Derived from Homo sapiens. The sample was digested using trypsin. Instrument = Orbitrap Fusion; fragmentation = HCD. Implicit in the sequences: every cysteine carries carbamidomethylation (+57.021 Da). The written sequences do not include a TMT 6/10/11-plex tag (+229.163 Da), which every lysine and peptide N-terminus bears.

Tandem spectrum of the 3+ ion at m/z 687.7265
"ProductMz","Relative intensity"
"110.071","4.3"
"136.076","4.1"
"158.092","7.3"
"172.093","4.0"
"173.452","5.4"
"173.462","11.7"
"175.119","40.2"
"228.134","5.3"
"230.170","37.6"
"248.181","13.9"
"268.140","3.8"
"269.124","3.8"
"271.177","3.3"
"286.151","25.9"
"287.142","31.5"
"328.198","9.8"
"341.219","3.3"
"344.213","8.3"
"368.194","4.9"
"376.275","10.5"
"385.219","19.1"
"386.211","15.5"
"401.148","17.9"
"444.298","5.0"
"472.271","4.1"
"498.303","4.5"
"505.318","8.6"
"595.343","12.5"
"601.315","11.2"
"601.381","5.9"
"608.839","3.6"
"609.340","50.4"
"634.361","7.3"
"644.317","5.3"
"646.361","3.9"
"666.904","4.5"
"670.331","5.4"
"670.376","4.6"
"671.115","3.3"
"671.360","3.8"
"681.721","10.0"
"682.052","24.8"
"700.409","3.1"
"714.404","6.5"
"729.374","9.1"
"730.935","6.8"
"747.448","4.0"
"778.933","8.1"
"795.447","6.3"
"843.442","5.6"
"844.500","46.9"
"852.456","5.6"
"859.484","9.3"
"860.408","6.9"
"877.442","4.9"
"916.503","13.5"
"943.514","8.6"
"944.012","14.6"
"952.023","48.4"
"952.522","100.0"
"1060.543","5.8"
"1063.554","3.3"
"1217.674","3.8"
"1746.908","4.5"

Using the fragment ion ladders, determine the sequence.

Charge 3+ and m/z 687.7265 put the neutral mass of the precursor at 2060.158 Da.

The y series is read from the C-terminus and starts from water plus a proton (19.018):
y1 376.275: +357.257 = K(+229.16)
y2 505.318: +129.043 = E
y3 634.361: +129.043 = E
y4 747.448: +113.087 = L/I
y5 844.500: +97.052 = P
Subtract the last y ion from the whole peptide (MH+): 1216.66 = a stretch that the mass alone does not identify

With a proton (1.007) as the starting point, the b ladder from the N-terminus reads:
b1 344.213: +343.206 = N with the terminal +229.16
b2 472.271: +128.058 = Q
b3 601.315: +129.044 = E
b4 729.374: +128.059 = Q
b5 860.408: +131.034 = M
b6 1217.674: +357.266 = K(+229.16)

The matched sequence, NQEQMKPLEEK, has a theoretical mass of 2060.154 Da. Caveat: nothing in these steps tells L from I.

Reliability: 99%
Fragment ions: y1 (376.28); y2 (505.32); y3 (634.36); y4 (747.45); y5 (844.50); y6²⁺ (601.38); y7²⁺ (666.90); y8²⁺ (730.94); y9²⁺ (795.45); y10²⁺ (859.48); b1 (344.21); b2 (472.27); b3 (601.32); b4 (729.37); b5 (860.41); b6 (1217.67); b6²⁺ (609.34); b8²⁺ (714.40); b9²⁺ (778.93); b10²⁺ (843.44); prec-H2O³⁺ (681.72); prec-NH3³⁺ (682.05); cleaved tag (230.17)